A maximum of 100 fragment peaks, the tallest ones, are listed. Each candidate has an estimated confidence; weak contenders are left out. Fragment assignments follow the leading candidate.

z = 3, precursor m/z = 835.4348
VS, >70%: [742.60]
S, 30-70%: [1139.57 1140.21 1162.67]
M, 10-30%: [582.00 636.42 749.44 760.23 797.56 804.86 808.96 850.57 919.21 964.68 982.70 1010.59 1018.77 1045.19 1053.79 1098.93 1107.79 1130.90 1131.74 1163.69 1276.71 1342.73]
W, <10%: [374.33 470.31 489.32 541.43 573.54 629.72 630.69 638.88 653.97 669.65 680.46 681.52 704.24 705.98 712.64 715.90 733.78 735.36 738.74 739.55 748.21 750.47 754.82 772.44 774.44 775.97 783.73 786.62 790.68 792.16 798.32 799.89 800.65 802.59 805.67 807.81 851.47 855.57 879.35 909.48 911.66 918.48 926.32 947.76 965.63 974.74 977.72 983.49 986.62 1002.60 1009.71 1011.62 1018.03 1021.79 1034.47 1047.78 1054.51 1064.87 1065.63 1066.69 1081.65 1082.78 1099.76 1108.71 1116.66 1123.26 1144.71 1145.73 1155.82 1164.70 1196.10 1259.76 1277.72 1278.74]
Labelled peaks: 374.33 -> y3+ +AKR, 489.32 -> y4+ +D, 636.42 -> y5+ +F, 749.44 -> y6+ +I, 850.57 -> y7+ +T, 964.68 -> y8+ +N, 1065.63 -> y9+ +T, 1162.67 -> y10+ +P, 582.00 -> y10++, 1276.71 -> y11+ +N, 638.88 -> y11++, 748.21 -> y13++ +AM[+15.9949], 797.56 -> y14++ +V, 918.48 -> y16++ +NQ, 982.70 -> y17++ +K, 1018.03 -> y18++ +A, 1053.79 -> y19++ +A, 1139.57 -> y21++ +GD, 760.23 -> y21+++, 470.31 -> b5+, 911.66 -> b9+, 1010.59 -> b10+ +V, 1081.65 -> b11+ +A, 1342.73 -> b13+ +M[+15.9949]N, 1144.71 -> y10-H2O+, 750.47 -> y6+ iso1, 851.47 -> y7+ iso1, 965.63 -> y8+ iso1, 1011.62 -> b10+ iso1, 1082.78 -> b11+ iso1, 1163.69 -> y10+ iso1, 1277.72 -> y11+ iso1
Likeliest peptide: LIGDAAKNQVAM[+15.9949]NPTNTIFDAKR, firm
Formula: C107H178N32O35S
Calculated monoisotopic mass: 2503.2853 Da
Bonds covered: 17 of 22
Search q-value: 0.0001
Neutral mass: 2503.283 Da
Order not fixed by the main ion series: G3-D4, N8-Q9, A21-R23

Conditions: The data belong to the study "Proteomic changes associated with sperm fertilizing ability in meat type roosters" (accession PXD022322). The origin of the sample is Gallus gallus. Sperm protein content of fertile (fertility above 70%) and subfertile (below 40%) meat-type roosters was compared by label-free GeLC-MS/MS. The aim was to find proteins linked to sperm fertilizing ability. Sample details: material: spermatozoa. Digested with trypsin. The mass spectrometer was LTQ Orbitrap Velos. Low-resolution MS/MS; allow 0.5 m/z on fragment masses.